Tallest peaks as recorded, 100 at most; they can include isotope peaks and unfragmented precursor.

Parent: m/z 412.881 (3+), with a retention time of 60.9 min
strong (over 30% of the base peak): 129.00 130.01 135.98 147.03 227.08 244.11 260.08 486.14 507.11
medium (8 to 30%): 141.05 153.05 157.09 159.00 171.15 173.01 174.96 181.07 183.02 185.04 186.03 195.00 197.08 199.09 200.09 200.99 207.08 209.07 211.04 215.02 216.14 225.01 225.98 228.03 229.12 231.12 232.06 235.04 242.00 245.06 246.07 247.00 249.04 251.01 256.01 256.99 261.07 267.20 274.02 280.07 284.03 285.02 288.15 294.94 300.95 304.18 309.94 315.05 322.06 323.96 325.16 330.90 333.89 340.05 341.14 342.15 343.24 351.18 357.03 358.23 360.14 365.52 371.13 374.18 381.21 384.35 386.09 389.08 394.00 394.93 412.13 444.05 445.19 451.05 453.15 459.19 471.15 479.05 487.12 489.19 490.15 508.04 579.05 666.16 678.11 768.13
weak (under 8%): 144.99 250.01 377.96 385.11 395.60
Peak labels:
147.03  y1 +K
260.08  y2 +L
389.08  y3 +E
486.14  y4 +P
216.14  b2 +KS
360.14  b4 +GS
507.11  b5 +F
129.00  y1-H2O
489.19  b9^2+ or b5-H2O
487.12  y4 isotope
508.04  b5 isotope
Call: KSGSFPM(ox)PELK
ID confidence: firm, 99%
Mods: oxidation on M7 | Formula: C55H89N13O17S | Theoretical neutral mass: 1235.6220 Da | Matched intensity: 25% | Bond coverage: 7 of 10 | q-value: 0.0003 | Organism: Homo sapiens | Order not fixed by the main ion series: K1-S2, G3-S4, P6-M7

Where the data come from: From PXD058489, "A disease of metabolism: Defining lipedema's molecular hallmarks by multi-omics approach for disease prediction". The sample was obtained from Homo sapiens. Peptides were generated by digestion with trypsin. Mass spectrometer: Orbitrap Fusion Lumos. Fragment tolerance: 0.5 m/z.